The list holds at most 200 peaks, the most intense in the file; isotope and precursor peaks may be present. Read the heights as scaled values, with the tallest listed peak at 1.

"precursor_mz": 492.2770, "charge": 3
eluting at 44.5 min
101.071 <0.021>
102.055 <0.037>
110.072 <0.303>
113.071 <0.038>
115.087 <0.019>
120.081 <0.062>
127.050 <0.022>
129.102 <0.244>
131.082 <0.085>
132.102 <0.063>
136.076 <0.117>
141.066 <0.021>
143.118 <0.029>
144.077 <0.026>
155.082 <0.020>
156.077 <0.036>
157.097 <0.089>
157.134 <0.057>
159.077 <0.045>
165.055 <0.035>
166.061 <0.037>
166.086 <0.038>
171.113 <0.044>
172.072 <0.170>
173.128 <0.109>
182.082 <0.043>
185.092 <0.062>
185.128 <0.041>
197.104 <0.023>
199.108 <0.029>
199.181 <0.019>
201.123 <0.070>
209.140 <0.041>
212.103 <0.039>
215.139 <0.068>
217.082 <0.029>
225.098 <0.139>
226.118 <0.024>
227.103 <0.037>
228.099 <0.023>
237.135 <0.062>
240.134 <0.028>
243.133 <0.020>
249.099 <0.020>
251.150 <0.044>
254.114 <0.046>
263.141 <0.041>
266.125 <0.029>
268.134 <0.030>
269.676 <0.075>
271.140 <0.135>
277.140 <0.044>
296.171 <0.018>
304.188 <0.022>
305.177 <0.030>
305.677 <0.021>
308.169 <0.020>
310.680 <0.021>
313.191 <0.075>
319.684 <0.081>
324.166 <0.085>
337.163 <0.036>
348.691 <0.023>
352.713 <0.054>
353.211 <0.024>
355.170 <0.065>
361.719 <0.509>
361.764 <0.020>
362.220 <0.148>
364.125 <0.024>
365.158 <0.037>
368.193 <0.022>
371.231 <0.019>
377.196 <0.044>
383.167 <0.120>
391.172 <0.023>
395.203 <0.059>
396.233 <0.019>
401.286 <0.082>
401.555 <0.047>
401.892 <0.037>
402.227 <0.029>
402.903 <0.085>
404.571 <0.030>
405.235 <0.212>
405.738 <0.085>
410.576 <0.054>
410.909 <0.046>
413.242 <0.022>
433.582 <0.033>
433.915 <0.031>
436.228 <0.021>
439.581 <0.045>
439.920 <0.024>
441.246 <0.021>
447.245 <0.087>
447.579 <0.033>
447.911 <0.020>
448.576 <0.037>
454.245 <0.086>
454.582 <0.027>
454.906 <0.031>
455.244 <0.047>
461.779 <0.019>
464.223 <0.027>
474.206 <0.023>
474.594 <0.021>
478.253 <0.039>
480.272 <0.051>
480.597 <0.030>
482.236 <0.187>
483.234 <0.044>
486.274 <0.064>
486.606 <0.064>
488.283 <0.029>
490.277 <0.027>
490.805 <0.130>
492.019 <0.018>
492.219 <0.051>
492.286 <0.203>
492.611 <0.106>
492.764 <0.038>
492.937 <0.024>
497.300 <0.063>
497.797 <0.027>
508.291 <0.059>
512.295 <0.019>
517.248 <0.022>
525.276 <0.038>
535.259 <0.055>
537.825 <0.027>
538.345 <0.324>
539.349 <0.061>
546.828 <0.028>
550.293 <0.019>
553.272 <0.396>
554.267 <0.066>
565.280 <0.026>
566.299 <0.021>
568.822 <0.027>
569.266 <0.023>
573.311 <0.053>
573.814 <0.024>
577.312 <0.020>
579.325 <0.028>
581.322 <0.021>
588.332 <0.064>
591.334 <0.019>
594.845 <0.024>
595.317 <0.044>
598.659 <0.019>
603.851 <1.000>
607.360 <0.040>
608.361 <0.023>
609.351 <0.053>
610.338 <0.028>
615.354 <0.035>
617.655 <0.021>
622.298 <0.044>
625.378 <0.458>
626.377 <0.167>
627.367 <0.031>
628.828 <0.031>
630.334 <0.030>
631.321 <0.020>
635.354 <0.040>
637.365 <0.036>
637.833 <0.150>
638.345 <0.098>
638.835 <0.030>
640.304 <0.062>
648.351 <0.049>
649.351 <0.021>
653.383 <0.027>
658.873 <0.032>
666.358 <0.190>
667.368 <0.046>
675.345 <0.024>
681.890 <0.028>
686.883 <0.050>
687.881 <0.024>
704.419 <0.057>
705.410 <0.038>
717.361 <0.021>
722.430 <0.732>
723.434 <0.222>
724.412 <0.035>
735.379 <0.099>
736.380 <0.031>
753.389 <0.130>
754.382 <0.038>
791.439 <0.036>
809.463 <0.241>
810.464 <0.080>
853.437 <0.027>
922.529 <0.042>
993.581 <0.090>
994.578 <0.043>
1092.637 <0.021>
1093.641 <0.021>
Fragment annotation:
m/z 132.10: y1+ +L
m/z 401.29: y3+ +RL
m/z 538.35: y4+ +H
m/z 269.68: y4++
m/z 625.38: y5+ +S
m/z 313.19: y5++
m/z 722.43: y6+ +P
m/z 361.72: y6++
m/z 809.46: y7+ +S
m/z 405.24: y7++
m/z 461.78: y8++ +I
m/z 993.58: y9+ +A
m/z 497.30: y9++
m/z 546.83: y10++ +V
m/z 615.35: y11++ +H
m/z 410.58: y11+++
m/z 658.87: y12++ +S
m/z 159.08: b2+ +GT
m/z 383.17: b4+ +SH
m/z 482.24: b5+ +V
m/z 553.27: b6+ +A
m/z 277.14: b6++
m/z 666.36: b7+ +I
m/z 753.39: b8+ +S
m/z 377.20: b8++
m/z 607.36: y5-H2O+
m/z 304.19: y5-H2O++
m/z 704.42: y6-H2O+
m/z 705.41: y6-NH3+
m/z 352.71: y6-H2O++
m/z 396.23: y7-H2O++
m/z 537.83: y10-H2O++
m/z 141.07: b2-H2O+
m/z 228.10: b3-H2O+
m/z 365.16: b4-H2O+
m/z 464.22: b5-H2O+
m/z 535.26: b6-H2O+
m/z 268.13: b6-H2O++
m/z 648.35: b7-H2O+
m/z 735.38: b8-H2O+
m/z 368.19: b8-H2O++
m/z 131.08: a2+
m/z 355.17: a4+
m/z 525.28: a6+
m/z 486.27: prec-H2O+++
m/z 143.12: int. VA-CO
m/z 157.10: int. SP-CO
m/z 157.13: int. AI-CO
m/z 171.11: int. VA
m/z 173.13: int. IS-CO
m/z 185.09: int. SP
m/z 185.13: int. AI
m/z 197.10: int. SH-CO
m/z 201.12: int. IS
m/z 209.14: int. HV-CO
m/z 225.10: int. SH
m/z 237.14: int. HV
m/z 308.17: int. HVA
m/z 324.17: int. SHV
m/z 371.23: int. VAIS
m/z 395.20: int. SHVA
m/z 478.25: int. PSHR
m/z 591.33: int. PSHRL
m/z 110.07: H immonium
m/z 353.21: y6-H2O++ 13C
m/z 362.22: y6++ 13C
m/z 405.74: y7++ 13C
m/z 410.91: y11+++ 13C
m/z 483.23: b5+ 13C
m/z 486.61: prec-H2O+++ 13C
m/z 539.35: y4+ 13C
m/z 608.36: y5-H2O+ 13C
m/z 626.38: y5+ 13C
m/z 649.35: b7-H2O+ 13C
m/z 723.43: y6+ 13C
m/z 736.38: b8-H2O+ 13C
m/z 810.46: y7+ 13C
m/z 994.58: y9+ 13C
Top hit: GTSHVAISPSHRLL
ID confidence: almost certain, 99%
Molecular formula: C64H107N21O19; Calculated monoisotopic mass: 1473.8052 Da; Precursor mass error: +2.7 ppm; Cleavages seen: 11 of 13; Protein match: Leucine--tRNA ligase, mitochondrial (LARS2, Q15031); Precursor neutral mass: 1473.809 Da; Order not fixed by the main ion series: G1-T2, R12-L13

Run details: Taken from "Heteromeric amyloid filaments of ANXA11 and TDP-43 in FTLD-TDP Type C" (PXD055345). Source species: Homo sapiens. Experimental condition: material: prefrontal cortex, sarkosyl-insoluble filament extract; clinical group: FTLD-TDP type C; extract: sarkosyl-insoluble, chymotrypsin digest; fraction: 4. Cleavage enzyme: chymotrypsin. The measurements used Q Exactive Plus as the mass spectrometer and HCD for fragmentation.